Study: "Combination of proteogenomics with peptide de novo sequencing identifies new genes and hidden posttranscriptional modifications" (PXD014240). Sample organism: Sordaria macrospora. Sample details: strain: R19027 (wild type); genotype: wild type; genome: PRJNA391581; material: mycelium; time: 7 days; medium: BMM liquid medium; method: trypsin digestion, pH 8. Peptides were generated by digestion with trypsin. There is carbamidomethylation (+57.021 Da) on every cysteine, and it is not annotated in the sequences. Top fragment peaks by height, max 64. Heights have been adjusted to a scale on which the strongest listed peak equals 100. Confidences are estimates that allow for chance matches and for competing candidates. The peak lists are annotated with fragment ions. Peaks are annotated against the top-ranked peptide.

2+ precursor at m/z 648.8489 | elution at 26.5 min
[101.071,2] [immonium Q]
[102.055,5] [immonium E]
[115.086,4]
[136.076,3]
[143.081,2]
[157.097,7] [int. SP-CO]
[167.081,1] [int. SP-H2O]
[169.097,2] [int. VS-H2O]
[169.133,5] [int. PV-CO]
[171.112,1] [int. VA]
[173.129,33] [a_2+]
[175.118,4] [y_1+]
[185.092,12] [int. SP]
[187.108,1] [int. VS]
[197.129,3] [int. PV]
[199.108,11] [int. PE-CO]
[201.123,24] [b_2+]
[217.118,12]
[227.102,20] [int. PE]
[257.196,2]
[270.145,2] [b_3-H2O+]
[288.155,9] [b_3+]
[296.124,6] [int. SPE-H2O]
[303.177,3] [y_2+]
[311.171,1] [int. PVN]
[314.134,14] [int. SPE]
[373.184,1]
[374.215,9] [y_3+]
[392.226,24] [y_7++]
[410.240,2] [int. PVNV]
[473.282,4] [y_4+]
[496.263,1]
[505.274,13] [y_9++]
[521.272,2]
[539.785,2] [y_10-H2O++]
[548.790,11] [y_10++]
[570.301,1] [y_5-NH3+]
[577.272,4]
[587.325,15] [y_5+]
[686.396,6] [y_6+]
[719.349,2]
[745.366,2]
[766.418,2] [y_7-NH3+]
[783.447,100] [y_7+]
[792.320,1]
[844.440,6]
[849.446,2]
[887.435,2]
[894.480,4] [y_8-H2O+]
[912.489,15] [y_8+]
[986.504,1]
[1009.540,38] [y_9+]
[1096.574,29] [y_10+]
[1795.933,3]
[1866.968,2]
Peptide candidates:
1. TVSPEPVNVAQR, 99%
Monoisotopic mass: 1295.6834 Da
Mass error: -0.1 ppm
Explained intensity: 89%
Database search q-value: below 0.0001
Protein's organism: Sordaria macrospora
Order not shown by the fragments: T1-V2